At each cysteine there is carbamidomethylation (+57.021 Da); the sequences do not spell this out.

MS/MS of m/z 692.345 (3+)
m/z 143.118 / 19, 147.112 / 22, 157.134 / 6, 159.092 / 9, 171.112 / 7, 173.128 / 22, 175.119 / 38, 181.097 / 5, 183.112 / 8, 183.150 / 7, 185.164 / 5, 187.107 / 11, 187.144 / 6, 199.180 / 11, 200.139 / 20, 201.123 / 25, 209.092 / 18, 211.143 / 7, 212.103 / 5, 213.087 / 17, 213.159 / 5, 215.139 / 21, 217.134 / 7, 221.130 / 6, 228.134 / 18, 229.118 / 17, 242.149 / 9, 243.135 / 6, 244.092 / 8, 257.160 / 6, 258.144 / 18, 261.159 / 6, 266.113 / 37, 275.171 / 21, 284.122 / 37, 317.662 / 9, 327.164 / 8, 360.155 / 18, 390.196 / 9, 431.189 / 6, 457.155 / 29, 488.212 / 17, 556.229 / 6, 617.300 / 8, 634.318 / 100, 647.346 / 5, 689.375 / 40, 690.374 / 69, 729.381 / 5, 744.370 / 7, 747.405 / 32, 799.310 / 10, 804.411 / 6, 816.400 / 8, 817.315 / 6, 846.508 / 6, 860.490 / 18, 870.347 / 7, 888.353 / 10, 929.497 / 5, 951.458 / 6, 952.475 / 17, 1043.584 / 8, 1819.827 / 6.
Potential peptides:
1) ETEDVGDAALDVLLPFDQK | 90%
Modifications: none
Elemental formula: C91H143N21O34
Calculated mass: 2074.0106 Da
Bond coverage: 8 of 18
Protein match: leucine--tRNA ligase (PHATRDRAFT_11088, B7FUC3)
Protein positions: 1018-1036
Measured neutral mass: 2074.013 Da
Residues the ladder does not order: E1-A8, L10-V12, P15-F16
Annotated peaks:
- 147.11: y1+
- 213.09: b2-H2O+
- 244.09: int GDA
- 257.16: y2-H2O+
- 258.14: y2-NH3+
- 275.17: y2+
- 317.66: y5++
- 360.16: int PFD
- 390.20: y3+
- 457.16: b4-H2O+
- 488.21: int PFDQ
- 556.23: b5-H2O+
- 634.32: y5+
- 729.38: y6-H2O+
- 747.41: y6+
- 799.31: b8-H2O+
- 817.32: b8+
- 860.49: y7+
- 870.35: b9-H2O+
- 888.35: b9+

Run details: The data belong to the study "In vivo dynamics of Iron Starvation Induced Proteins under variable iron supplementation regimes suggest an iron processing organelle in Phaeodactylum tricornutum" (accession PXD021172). Origin (species): Phaeodactylum tricornutum. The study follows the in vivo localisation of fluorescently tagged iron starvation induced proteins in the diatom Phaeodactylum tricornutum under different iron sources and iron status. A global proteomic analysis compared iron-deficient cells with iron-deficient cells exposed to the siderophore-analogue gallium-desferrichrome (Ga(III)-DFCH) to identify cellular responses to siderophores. Sample conditions: material: cells. Protease: trypsin. Instrument = Q Exactive Plus.